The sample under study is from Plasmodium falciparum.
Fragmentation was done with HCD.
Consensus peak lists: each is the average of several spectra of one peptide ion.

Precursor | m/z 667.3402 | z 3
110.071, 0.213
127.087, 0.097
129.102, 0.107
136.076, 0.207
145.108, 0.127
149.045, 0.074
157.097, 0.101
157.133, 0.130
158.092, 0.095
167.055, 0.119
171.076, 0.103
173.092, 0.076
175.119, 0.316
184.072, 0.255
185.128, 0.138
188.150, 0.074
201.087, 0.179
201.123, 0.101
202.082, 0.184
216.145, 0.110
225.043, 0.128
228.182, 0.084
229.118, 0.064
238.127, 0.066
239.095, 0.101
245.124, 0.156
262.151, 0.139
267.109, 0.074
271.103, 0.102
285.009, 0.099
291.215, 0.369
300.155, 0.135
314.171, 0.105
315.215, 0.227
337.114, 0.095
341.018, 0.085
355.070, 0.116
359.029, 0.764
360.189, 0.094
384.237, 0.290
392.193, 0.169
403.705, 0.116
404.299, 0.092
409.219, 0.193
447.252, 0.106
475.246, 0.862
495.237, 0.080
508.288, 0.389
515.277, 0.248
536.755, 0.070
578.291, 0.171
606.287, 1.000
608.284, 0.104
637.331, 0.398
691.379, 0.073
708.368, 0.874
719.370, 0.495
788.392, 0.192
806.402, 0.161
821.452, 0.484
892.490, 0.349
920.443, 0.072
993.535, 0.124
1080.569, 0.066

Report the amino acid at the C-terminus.
Arginine, symbol R.

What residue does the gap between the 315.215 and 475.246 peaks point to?
With a residue mass of 160.031, cysteine (C) with carbamidomethylation matches the gap of 160.031.

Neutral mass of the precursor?
1998.999 Da [(m/z − 1.00728) × 3].

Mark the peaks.
- 175.119: y1 +R
- 262.151: y2 +S
- 409.219: y3 +F
- 508.288: y4 +V
- 637.331: y5 +E
- 708.368: y6 +A
- 821.452: y7 +I
- 892.490: y8 +A
- 993.535: y9 +T
- 1080.569: y10 +S
- 216.145: b1 +[iTRAQ4plex]-A
- 315.215: b2 +V
- 475.246: b3 +C[Carbamidomethyl]
- 606.287: b4 +M
- 719.370: b5 +I
- 806.402: b6 +S
- 920.443: b7 +N
- 158.092: y1-NH3
- 245.124: y2-NH3
- 392.193: y3-NH3
- 788.392: b6-H2O
- 188.150: a1
- 447.252: a3
- 578.291: a4
- 691.379: a5
- 157.133: AI-CO internal
- 173.092: TA internal
- 184.072: SN-H2O internal
- 185.128: AI internal
- 201.087: AE internal
- 201.123: IS internal
- 202.082: SN internal
- 229.118: EV internal
- 300.155: AEV internal
- 314.171: IAE internal
- 145.108: tag ion

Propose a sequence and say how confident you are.
[iTRAQ4plex]-AVC[Carbamidomethyl]MISNSTAIAEVFSR
How sure: 99%

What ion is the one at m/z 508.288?
The peak at m/z 508.288 is y4: the last 4 residues (VFSR), charge 1+.

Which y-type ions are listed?
y1, y2, y3, y4, y5, y6, y7, y8, y9 and y10.